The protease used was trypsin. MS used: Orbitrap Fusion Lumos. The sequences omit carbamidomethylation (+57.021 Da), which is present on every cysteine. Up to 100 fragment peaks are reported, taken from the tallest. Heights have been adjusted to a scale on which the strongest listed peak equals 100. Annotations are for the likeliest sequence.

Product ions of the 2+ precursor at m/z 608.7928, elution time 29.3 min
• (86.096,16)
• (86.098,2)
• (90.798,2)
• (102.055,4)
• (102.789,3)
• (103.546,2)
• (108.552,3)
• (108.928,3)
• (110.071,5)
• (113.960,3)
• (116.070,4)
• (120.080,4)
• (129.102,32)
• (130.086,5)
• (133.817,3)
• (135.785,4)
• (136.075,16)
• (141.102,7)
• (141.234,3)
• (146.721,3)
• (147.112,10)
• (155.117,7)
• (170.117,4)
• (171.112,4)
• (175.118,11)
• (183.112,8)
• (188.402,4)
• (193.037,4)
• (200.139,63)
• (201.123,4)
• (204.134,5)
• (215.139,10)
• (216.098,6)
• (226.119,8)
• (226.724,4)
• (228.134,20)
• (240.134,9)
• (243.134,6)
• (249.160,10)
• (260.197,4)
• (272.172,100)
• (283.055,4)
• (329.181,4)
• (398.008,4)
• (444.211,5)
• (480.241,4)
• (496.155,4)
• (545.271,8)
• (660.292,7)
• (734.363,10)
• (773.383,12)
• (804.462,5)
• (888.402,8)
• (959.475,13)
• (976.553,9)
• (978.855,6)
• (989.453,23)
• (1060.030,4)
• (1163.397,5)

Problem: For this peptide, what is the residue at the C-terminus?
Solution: It is arginine (R).

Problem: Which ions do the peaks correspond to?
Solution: 86.096 is imm. L/I, 175.118 is y1+, 200.139 is a2+, 215.139 is internal IT, 228.134 is b2+, 272.172 is y2+, 329.181 is b3+, 444.211 is b4+, 545.271 is y5+, 660.292 is y6+, 773.383 is y7+, 888.402 is y8+, 989.453 is y9+

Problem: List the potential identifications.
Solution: NITDIDGTDPR
Posterior probability: 99%
Lower-ranked matches: -

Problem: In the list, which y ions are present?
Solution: y1, y2, y5, y6, y7, y8 and y9.

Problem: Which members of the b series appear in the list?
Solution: b2, b3 and b4.